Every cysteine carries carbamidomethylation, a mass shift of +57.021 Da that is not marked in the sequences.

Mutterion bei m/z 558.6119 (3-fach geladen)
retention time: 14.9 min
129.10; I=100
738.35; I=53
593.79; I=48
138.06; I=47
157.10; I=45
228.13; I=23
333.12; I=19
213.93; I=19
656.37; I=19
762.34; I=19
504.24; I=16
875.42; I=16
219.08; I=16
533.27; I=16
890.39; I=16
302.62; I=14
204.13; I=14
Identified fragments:
y1-H2O+ 129.10
y5+ 533.27
b6+ 656.37
y7+ 762.34
y9+ 890.39
Matches:
1) VRDLTAQGANDSNNAK, probability 90%
Molecular formula: C66H112N24O27; Calculated monoisotopic mass: 1672.8129 Da; Precursor mass error: +0.6 ppm; Explained intensity: 34%; Bonds covered: 4 of 15; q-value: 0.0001; Precursor neutral mass: 1672.814 Da; Order not fixed by the main ion series: V1-A6, G8-A9, N10-D11, S12-K16
Another precursor seems to contribute: GVAM[Oxidation]NPVDHPHGGGEGK (3+, m/z 558.93): b2+ 157.10, y2+ 204.13, b3+ 228.13, y6+ 504.24, y8+ 738.35, y9+ 875.42

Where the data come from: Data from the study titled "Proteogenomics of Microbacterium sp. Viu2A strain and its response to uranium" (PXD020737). Source species: Microbacterium sp. Sample details: strain: Viu2A. The proteins were cleaved with trypsin. Instrument = Q Exactive HF.